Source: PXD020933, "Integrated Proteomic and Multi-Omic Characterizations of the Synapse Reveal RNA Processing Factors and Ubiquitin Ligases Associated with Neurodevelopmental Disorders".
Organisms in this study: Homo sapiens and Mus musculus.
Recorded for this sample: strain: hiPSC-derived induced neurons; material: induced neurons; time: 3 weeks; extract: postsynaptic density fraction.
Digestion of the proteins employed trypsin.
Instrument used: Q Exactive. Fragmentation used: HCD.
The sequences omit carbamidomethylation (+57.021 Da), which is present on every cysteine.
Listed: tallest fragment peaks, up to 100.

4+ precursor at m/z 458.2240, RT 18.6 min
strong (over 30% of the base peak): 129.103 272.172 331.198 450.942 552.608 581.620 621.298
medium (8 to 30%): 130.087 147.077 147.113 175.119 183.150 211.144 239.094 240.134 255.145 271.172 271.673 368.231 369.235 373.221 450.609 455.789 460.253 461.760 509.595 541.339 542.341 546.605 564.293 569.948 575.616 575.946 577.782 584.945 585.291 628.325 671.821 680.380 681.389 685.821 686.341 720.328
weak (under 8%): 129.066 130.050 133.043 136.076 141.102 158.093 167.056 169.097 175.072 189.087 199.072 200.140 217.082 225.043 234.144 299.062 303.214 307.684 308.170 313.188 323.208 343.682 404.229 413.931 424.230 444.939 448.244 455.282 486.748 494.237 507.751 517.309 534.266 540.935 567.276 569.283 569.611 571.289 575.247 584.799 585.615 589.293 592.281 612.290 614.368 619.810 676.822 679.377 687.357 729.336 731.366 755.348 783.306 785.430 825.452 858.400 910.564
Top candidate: SSERDQLRPGDESTPR (99%)
Chemical formula: C72H120N26O30
Precursor mass error: +0.3 ppm
Intensity explained: 35%
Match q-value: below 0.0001
Protein: Capping protein-inhibiting regulator of actin dynamics (CRACD, Q6ZU35)
Position in protein: 685-700
Ions assigned:
* 147.077 = a2
* 158.093 = y1-NH3
* 175.072 = b2
* 175.119 = y1
* 255.145 = y2-NH3
* 272.172 = y2
* 373.221 = y3
* 460.253 = y4
* 486.748 = b8^2+
* 507.751 = y9^2+
* 509.595 = y13^3+
* 552.608 = y14^3+
* 564.293 = y10^2+
* 571.289 = y5-H2O
* 575.247 = b5
* 581.620 = y15^3+
* 589.293 = y5
* 612.290 = b11-H2O^2+
* 619.810 = y11-NH3^2+
* 621.298 = b11^2+
* 628.325 = y11^2+
* 685.821 = b12^2+
* 720.328 = b13-H2O^2+
* 729.336 = b13^2+
* 858.400 = y8